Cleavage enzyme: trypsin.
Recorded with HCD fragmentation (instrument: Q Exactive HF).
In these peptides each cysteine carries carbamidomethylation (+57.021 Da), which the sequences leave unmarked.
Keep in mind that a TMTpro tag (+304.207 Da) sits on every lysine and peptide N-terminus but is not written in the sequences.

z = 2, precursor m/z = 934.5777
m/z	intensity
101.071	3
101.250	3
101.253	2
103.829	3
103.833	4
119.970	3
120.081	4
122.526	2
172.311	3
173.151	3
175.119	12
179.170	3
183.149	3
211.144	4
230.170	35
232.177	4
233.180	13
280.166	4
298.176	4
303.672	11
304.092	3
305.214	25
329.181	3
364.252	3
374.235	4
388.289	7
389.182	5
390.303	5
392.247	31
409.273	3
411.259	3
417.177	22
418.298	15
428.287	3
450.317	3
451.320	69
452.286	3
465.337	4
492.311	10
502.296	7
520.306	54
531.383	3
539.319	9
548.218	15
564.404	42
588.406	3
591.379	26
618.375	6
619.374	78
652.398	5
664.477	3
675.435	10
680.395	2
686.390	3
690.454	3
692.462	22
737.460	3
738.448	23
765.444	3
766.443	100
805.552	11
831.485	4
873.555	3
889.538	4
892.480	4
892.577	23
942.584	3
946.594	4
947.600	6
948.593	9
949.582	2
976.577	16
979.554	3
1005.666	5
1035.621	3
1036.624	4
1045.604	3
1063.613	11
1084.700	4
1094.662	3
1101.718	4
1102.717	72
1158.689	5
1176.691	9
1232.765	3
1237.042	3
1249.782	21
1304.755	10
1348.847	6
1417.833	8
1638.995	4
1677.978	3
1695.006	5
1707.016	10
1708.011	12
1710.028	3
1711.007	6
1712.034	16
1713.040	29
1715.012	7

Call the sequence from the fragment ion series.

The 2+ precursor ion, m/z 934.5777, has neutral mass 1867.141 Da.

y series (read from the C-terminus; start 19.018, water plus a proton):
y1 451.320: +432.302 = K(+304.21)
y2 564.404: +113.084 = L/I
y3 692.462: +128.058 = Q
y4 805.552: +113.090 = L/I
y5 892.577: +87.025 = S
y6 1005.666: +113.089 = L/I
y7 1102.717: +97.051 = P
y8 1249.782: +147.065 = F
y9 1348.847: +99.065 = V
MH+ exceeds the last y ion by 519.30, corresponding to tentatively N + T, or Q + S, after taking off the terminal +304.21, order unknown

b fragments, read from the N-terminus, starting with one proton (1.007):
b1 392.247: +391.240 = S with the terminal +304.21
b2 520.306: +128.059 = Q
b3 619.374: +99.068 = V
b4 766.443: +147.069 = F
b6 976.577: +210.134 = tentatively L/I + P, order unknown
b7 1063.613: +87.036 = S
b8 1176.691: +113.078 = L/I
b9 1304.755: +128.064 = Q
b10 1417.833: +113.078 = L/I
From the last b ion to the whole peptide (MH+, less water): 432.30 = K(+304.21)

Match = SQVFPLSLQLK, mass (calc.) = 1867.143 Da. The steps do not tell L from I, so the letters chosen there are not shown by the ladders.

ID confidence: 99%
Peak labels:
- 101.07: imm(Q)
- 120.08: imm(F)
- 183.15: internal PL-CO
- 211.14: internal PL
- 280.17: internal PLS-H2O
- 298.18: internal PLS
- 305.21: tag ion
- 329.18: internal SLQ
- 364.25: a1
- 392.25: b1
- 411.26: internal PLSL
- 451.32: y1
- 492.31: a2
- 502.30: b2-H2O
- 520.31: b2
- 539.32: internal PLSLQ
- 564.40: y2
- 591.38: a3
- 619.37: b3
- 675.44: y3-NH3
- 692.46: y3
- 738.45: a4
- 766.44: b4
- 805.55: y4
- 892.58: y5
- 976.58: b6
- 1005.67: y6
- 1035.62: a7
- 1045.60: b7-H2O
- 1063.61: b7
- 1084.70: y7-H2O
- 1102.72: y7
- 1158.69: b8-H2O
- 1176.69: b8
- 1232.77: y8-NH3
- 1249.78: y8
- 1304.76: b9
- 1348.85: y9
- 1417.83: b10